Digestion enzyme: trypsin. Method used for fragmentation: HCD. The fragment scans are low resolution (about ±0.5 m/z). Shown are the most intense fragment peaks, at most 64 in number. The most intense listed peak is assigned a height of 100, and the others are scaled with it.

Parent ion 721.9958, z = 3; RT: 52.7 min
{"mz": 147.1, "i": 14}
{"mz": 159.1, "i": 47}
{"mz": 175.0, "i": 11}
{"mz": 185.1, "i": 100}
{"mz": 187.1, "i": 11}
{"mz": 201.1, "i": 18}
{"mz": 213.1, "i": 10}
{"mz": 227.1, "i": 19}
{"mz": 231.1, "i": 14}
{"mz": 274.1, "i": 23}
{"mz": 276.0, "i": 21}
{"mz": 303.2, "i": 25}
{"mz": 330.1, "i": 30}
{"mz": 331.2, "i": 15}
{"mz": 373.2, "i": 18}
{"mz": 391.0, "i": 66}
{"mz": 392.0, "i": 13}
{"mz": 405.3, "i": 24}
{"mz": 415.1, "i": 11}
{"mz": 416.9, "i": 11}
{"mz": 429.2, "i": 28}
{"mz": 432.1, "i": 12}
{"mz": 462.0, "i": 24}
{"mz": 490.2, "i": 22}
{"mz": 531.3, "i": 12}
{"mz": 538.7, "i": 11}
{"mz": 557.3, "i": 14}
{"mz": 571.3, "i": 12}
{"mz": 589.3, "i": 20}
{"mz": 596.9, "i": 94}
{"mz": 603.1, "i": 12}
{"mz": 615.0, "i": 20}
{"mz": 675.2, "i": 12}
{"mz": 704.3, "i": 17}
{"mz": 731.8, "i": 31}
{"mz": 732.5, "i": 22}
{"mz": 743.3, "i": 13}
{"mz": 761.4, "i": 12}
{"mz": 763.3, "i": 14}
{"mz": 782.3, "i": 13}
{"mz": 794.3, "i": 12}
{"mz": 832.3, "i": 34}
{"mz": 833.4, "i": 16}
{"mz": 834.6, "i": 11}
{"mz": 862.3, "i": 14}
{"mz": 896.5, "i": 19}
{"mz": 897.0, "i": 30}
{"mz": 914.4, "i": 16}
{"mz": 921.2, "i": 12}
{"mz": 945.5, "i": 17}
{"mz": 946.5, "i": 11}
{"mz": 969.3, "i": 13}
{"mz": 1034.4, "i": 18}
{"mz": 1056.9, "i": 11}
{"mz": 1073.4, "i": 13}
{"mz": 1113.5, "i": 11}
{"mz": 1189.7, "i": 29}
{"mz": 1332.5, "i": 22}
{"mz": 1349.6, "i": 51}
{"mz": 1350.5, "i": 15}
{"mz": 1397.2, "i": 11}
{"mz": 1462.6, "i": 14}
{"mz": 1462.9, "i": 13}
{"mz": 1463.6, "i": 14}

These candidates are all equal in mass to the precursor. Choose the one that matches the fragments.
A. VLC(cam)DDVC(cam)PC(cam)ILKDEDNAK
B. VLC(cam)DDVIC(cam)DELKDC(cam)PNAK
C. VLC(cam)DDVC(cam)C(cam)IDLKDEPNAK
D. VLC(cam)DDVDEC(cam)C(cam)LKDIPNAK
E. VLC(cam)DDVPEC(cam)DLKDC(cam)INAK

VLC(cam)DDVIC(cam)DELKDC(cam)PNAK (B). Ion matches (b and y): 8 for A, 17 for B, 10 for C, 9 for D and 9 for E.

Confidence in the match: high, 99%
Matched peaks: y1 (147.1), y4 (429.2), y5 (589.3), y6 (704.3), y7 (832.3), y7^2 (416.9), y8 (945.5), y10 (1189.7), y11 (1349.6), y11^2 (675.2), y12 (1462.6), y12^2 (731.8), y15^2 (896.5), b2 (213.1), b3 (373.2), b11 (1332.5), y2-NH3 (201.1), y5-H2O (571.3), a2 (185.1), y7+i (833.4), y8+i (946.5), y11+i (1350.5)